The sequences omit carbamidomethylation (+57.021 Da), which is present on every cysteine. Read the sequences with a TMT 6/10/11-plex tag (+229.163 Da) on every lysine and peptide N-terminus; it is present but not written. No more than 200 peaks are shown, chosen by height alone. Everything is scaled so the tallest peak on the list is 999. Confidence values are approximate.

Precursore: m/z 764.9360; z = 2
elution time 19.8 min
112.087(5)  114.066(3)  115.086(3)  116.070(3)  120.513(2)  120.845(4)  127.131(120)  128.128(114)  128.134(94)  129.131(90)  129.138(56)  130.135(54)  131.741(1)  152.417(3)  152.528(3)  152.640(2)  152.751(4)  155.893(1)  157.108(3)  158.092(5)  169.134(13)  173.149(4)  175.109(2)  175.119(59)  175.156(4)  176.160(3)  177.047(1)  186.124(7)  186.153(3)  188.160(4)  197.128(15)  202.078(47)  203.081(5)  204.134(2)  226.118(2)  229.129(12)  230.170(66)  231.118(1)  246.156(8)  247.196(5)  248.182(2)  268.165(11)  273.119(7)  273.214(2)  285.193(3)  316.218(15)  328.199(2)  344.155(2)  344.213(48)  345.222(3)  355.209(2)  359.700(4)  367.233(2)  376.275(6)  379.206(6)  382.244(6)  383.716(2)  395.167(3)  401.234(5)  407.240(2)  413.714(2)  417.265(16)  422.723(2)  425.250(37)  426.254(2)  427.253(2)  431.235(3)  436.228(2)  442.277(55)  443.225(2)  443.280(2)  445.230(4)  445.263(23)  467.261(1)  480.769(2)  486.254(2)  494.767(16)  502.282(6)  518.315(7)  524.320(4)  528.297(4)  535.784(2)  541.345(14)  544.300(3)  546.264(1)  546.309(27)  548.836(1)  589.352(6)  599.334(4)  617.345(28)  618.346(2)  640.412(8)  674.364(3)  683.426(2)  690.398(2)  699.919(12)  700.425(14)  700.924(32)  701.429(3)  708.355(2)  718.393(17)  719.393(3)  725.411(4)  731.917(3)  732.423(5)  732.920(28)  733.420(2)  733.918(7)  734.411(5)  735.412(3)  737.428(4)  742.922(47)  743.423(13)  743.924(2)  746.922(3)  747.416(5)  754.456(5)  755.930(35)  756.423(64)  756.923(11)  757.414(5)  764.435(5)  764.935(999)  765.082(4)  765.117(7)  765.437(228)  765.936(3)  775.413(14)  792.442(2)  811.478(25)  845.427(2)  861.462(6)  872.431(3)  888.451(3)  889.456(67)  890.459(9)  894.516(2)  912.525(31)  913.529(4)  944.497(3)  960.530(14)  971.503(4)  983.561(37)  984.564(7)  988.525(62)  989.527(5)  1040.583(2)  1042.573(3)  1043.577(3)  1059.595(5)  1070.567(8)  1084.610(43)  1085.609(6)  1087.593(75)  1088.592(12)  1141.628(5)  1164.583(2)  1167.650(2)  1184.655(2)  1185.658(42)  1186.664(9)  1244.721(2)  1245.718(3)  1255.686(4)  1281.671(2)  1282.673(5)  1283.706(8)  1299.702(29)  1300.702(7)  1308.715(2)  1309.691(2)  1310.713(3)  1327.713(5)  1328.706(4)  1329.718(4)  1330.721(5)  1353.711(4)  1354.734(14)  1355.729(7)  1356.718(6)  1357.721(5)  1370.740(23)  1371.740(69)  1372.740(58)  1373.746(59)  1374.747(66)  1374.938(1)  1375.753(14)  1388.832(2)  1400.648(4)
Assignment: NTTATGNVVPVAR
Assignment confidence: very high, 99%
Chemical formula: C62[13C]4H114N19[15N]O21
Monoisotopic mass: 1527.8572 Da
Matched intensity: 77%
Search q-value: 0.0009
Protein: 2,3-bisphosphoglycerate-independent phosphoglycerate mutase (gpmI, A0A411DTC7)
Residues: 239-251
Termini: one end was not made by the enzyme
Stretches of unproven order: none
Annotation: prec++ (764.935) | prec++ isotope (765.437) | reporter ion (127.131) | reporter ion (128.128) | reporter ion (128.134) | reporter ion (129.131) | b9 (1087.593) | b7 (889.456) | intact tag (230.170) | prec-NH3++ (756.423) | b8 (988.525) | y1 (175.119) | reporter ion (129.138) | y4 (442.277) | reporter ion (130.135) | b1 (344.213) | y11 (1084.610) | y12 (1185.658) | y4-NH3 (425.250) | y10 (983.561) | prec-H2O++ (755.930) | y9 (912.525) | b4 (617.345) | b3 (546.309) | y8 (811.478) | b2 (445.263) | b5 (718.393) | a2 (417.265) | int VP (197.128) | a1 (316.218) | a8 (960.530) | y5 (541.345) | b6 (775.413) | int VP-CO (169.134) | y2-NH3 (229.129) | b9 isotope (1088.592) | prec-NH3++ isotope (756.923) | int PVA (268.165) | y12 isotope (1186.664) | b7 isotope (890.459) | b9-NH3 (1070.567) | y2 (246.156) | y6 (640.412) | b11 (1283.706) | a3 (518.315) | int TGN (273.119) | y10 isotope (984.564) | a4 (589.352) | a7 (861.462) | y11 isotope (1085.609) | y1-NH3 (158.092) | a9 (1059.595) | b8 isotope (989.527) | y7 (754.456) | a6 (747.416) | imm. R-NH3 (112.087) | b3-H2O (528.297) | y9 isotope (913.529) | b4-H2O (599.334) | y7-NH3 (737.428) | b8-NH3 (971.503) | y5-NH3 (524.320) | prec++ 2nd isotope (765.936) | y3 (345.222) | b7-NH3 (872.431) | b5 isotope (719.393) | y1-H2O (157.108) | y9-H2O (894.516) | y4 isotope (443.280) | y4-NH3 isotope (426.254) | a5 (690.398) | b4 isotope (618.346) | y12-H2O (1167.650) | b10 (1184.655) | y3-NH3 (328.199) | int VPVA (367.233) | int ATGN (344.155)

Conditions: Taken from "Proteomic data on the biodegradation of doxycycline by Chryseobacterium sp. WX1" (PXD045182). Sample organism: Chryseobacterium sp. P567. The sample: strain: WX1; material: cells; time: 24 h; medium: doxycycline degradation medium. The proteins underwent trypsin digestion. Note that the data were acquired on Orbitrap Exploris 480 with HCD fragmentation.